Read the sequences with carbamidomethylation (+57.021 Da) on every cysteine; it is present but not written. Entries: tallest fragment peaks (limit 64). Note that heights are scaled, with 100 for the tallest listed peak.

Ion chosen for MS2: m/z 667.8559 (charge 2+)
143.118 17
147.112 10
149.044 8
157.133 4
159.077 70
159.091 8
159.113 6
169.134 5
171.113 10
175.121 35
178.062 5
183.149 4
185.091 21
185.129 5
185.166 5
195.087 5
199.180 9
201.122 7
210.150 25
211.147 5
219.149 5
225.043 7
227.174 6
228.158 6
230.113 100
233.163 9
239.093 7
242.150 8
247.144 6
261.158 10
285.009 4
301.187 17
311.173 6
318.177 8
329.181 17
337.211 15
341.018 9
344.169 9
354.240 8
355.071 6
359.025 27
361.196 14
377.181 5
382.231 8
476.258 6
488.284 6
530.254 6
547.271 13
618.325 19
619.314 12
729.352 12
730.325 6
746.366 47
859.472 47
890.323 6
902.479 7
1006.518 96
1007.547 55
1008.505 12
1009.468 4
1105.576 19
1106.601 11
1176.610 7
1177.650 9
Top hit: SAAVFIQAWWR
Probability: 0.99
Molecular formula: C65H91N17O14 | Theoretical neutral mass: 1333.6931 Da | Matched intensity: 63% | Bond coverage: 9 of 10 | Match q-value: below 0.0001 | Protein match: IQ domain-containing protein F5 (IQCF5, A8MTL0) | Protein's organism: Homo sapiens | Neutral mass: 1333.697 Da | Order not fixed by the main ion series: S1-A2
Interpreted peaks: internal AV-CO 143.118, b2 159.077, immonium W 159.091, internal AV 171.113, y1 175.121, internal VF-CO 219.149, b3 230.113, internal FI-CO 233.163, internal IQ 242.150, internal VF 247.144, internal FI 261.158, a4 301.187, b4-H2O 311.173, b4 329.181, y2-NH3 344.169, y2 361.196, b5 476.258, internal VFIQ 488.284, y3-NH3 530.254, y3 547.271, y4 618.325, y5-NH3 729.352, y5 746.366, y6 859.472, y7 1006.518, y8 1105.576, y9 1176.610

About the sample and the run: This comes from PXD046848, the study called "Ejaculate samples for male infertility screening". The sample originates from Homo sapiens. Conditions of this sample: material: spermatozoa; clinical group: healthy normozoospermic fertile. The protease used was trypsin. The mass spectrometer was Q Exactive HF.